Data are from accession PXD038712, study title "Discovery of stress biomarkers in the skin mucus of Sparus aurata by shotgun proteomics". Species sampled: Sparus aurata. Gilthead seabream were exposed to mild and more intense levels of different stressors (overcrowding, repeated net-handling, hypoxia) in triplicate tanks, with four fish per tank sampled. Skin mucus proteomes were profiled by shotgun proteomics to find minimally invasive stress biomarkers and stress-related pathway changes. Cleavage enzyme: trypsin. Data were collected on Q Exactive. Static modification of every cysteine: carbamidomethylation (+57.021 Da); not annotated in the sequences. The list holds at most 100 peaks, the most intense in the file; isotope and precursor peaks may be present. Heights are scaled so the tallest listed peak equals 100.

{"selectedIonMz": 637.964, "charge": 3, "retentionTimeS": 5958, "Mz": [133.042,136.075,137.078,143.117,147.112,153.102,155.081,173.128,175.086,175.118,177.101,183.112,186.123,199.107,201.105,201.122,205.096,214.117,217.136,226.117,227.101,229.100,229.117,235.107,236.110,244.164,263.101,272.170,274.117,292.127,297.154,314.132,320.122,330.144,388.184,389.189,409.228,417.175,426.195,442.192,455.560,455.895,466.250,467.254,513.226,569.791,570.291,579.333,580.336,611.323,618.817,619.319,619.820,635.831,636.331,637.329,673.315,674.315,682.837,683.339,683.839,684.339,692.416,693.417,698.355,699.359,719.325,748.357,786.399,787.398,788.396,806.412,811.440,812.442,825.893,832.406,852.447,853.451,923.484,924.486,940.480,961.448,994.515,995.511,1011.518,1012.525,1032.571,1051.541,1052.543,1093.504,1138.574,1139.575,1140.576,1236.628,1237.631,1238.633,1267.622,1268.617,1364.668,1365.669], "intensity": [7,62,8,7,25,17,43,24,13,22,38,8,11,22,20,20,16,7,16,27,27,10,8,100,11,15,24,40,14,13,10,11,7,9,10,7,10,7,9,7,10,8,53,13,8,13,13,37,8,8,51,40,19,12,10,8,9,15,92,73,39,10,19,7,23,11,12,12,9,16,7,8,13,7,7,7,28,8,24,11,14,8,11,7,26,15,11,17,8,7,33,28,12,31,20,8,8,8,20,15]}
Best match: DFGPMPESGAACLIGHPR - confident
Molecular formula: C82H126N24O25S2
Intensity explained: 46%
Source protein: Protein FAM111A-like (LOC115589220, A0A671UJ99)
Position in protein: 417-434
Measured neutral mass: 1910.870 Da
Ions assigned:
m/z 133.042: imm C(cam)
m/z 175.118: y1
m/z 235.107: a2
m/z 236.110: a2 M+1
m/z 263.101: b2
m/z 272.170: y2
m/z 292.127: a3
m/z 314.132: int PES
m/z 320.122: b3
m/z 409.228: y3
m/z 417.175: b4
m/z 442.192: int PESGA
m/z 466.250: y4
m/z 467.254: y4 M+1
m/z 513.226: int PESGAA
m/z 569.791: y11^2
m/z 570.291: y11^2 M+1
m/z 579.333: y5
m/z 580.336: y5 M+1
m/z 682.837: y13^2
m/z 683.339: y13^2 M+1
m/z 683.839: y13^2 M+2
m/z 684.339: y13^2 M+3
m/z 692.416: y6
m/z 693.417: y6 M+1
m/z 748.357: y14^2
m/z 852.447: y7
m/z 853.451: y7 M+1
m/z 923.484: y8
m/z 924.486: y8 M+1
m/z 994.515: y9
m/z 995.511: y9 M+1
m/z 1051.541: y10
m/z 1052.543: y10 M+1
m/z 1138.574: y11
m/z 1267.622: y12
m/z 1268.617: y12 M+1
m/z 1364.668: y13
m/z 1365.669: y13 M+1
Apparently also in the isolation window: GFSLDGVPQAEISGEHLR (3+, m/z 637.99): b2 205.096, y5 611.323, y6 698.355, y7 811.440, y8 940.480, y9 1011.518, y10 1139.575, y11 1236.628